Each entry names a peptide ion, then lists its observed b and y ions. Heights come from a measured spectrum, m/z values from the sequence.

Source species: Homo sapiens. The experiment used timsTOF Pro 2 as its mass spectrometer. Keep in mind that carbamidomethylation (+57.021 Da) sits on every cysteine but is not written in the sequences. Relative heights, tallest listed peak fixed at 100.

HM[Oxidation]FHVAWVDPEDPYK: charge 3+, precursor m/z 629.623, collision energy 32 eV
285.102 ... 10 <b_2>; 285.118 ... 13 <b_4²⁺>; 310.176 ... 8 <y_2>; 334.652 ... 11 <b_5²⁺>
370.171 ... 32 <b_6²⁺>; 374.679 ... 7 <y_6²⁺>; 407.229 ... 28 <y_3>; 432.170 ... 9 <b_3>
432.193 ... 10 <y_7²⁺>; 463.211 ... 25 <b_7²⁺>; 512.745 ... 16 <b_8²⁺>; 522.256 ... 12 <y_4>
569.229 ... 44 <b_4>; 570.258 ... 18 <b_9²⁺>; 574.767 ... 10 <y_9²⁺>; 618.785 ... 4 <b_10²⁺>
651.298 ... 14 <y_5>; 668.297 ... 12 <b_5>; 683.306 ... 7 <b_11²⁺>; 728.349 ... 6 <y_12²⁺>
739.334 ... 31 <b_6>; 740.819 ... 3 <b_12²⁺>; 748.351 ... 100 <y_6>; 789.346 ... 5 <b_13²⁺>
801.883 ... 7 <y_13²⁺>; 863.378 ... 21 <y_7>; 925.414 ... 10 <b_7>; 962.447 ... 14 <y_8>
1024.482 ... 4 <b_8>; 1139.509 ... 4 <b_9>; 1148.526 ... 9 <y_9>; 1219.563 ... 5 <y_10>

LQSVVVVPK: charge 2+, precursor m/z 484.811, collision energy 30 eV
242.150 ... 12 <b_2>; 244.166 ... 36 <y_2>; 343.234 ... 18 <y_3>; 428.250 ... 20 <b_4>
442.302 ... 36 <y_4>; 541.371 ... 39 <y_5>; 626.387 ... 23 <b_6>; 640.439 ... 24 <y_6>
727.471 ... 100 <y_7>; 855.530 ... 27 <y_8>

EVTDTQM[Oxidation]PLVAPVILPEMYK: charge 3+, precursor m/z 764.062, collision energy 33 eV
441.217 ... 50 <y_3>; 445.193 ... 77 <b_4>; 545.304 ... 90 <y_9²⁺>; 546.241 ... 87 <b_5>
580.823 ... 81 <y_10²⁺>; 667.312 ... 100 <y_5>; 674.299 ... 48 <b_6>; 780.396 ... 51 <y_6>
821.335 ... 56 <b_7>; 918.387 ... 44 <b_8>; 1089.601 ... 23 <y_9>; 1160.638 ... 67 <y_10>
1201.577 ... 52 <b_11>

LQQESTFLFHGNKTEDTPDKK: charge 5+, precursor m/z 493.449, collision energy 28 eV
242.150 ... 36 <b_2>; 275.208 ... 52 <y_2>; 370.208 ... 52 <b_3>; 390.235 ... 50 <y_3>
467.230 ... 59 <y_8²⁺>; 487.287 ... 59 <y_4>; 499.251 ... 18 <b_4>; 586.283 ... 32 <b_5>
588.335 ... 52 <y_5>; 616.810 ... 54 <y_11²⁺>; 685.339 ... 100 <y_12²⁺>; 687.331 ... 51 <b_6>
703.362 ... 44 <y_6>; 758.873 ... 40 <y_13²⁺>; 815.415 ... 54 <y_14²⁺>; 816.412 ... 40 <b_14²⁺>
832.405 ... 41 <y_7>; 933.452 ... 42 <y_8>; 1037.497 ... 9 <b_18²⁺>; 1061.547 ... 20 <y_9>

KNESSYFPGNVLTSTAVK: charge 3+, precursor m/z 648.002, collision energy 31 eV
505.298 ... 57 <y_5>; 543.811 ... 93 <y_11²⁺>; 606.346 ... 63 <y_6>; 709.315 ... 79 <b_6>
719.430 ... 100 <y_7>; 856.384 ... 91 <b_7>; 932.541 ... 49 <y_9>; 1086.615 ... 64 <y_11>
1223.569 ... 55 <b_11>

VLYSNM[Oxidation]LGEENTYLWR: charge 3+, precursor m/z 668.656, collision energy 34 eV
361.198 ... 91 <y_2>; 426.722 ... 65 <y_6²⁺>; 474.282 ... 73 <y_3>; 584.275 ... 70 <y_9²⁺>
637.346 ... 72 <y_4>; 724.333 ... 48 <b_6>; 738.393 ... 100 <y_5>; 852.436 ... 93 <y_6>
894.439 ... 66 <b_8>; 1152.524 ... 52 <b_10>; 1167.543 ... 51 <y_9>

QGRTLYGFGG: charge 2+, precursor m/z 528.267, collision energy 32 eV
280.129 ... 60 <y_3>; 443.236 ... 23 <b_4>; 556.320 ... 75 <b_5>; 613.298 ... 43 <y_6>
719.383 ... 26 <b_6>; 776.405 ... 100 <b_7>; 870.447 ... 45 <y_8>; 923.473 ... 90 <b_8>
927.468 ... 53 <y_9>

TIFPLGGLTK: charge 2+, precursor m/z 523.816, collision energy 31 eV
215.139 ... 48 <b_2>; 362.207 ... 91 <b_3>; 475.287 ... 67 <y_5>; 588.372 ... 39 <y_6>
685.424 ... 77 <y_7>; 686.387 ... 34 <b_7>; 832.493 ... 100 <y_8>

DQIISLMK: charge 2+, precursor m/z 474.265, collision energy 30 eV
244.093 ... 51 <b_2>; 278.153 ... 62 <y_2>; 357.177 ... 61 <b_3>; 478.269 ... 100 <y_4>
557.293 ... 36 <b_5>; 591.353 ... 71 <y_5>; 704.438 ... 99 <y_6>

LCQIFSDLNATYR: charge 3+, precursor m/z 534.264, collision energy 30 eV
402.181 ... 100 <b_3>; 439.230 ... 68 <y_3>; 510.267 ... 84 <y_4>; 515.265 ... 59 <b_4>
624.310 ... 71 <y_5>; 737.394 ... 49 <y_6>; 749.365 ... 41 <b_6>; 852.421 ... 54 <y_7>
864.392 ... 26 <b_7>

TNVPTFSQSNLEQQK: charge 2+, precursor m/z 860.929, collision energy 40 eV
315.166 ... 47 <b_3>; 645.357 ... 81 <y_5>; 660.335 ... 100 <b_6>; 846.432 ... 39 <y_7>
875.426 ... 56 <b_8>; 1061.522 ... 60 <y_9>; 1309.638 ... 46 <y_11>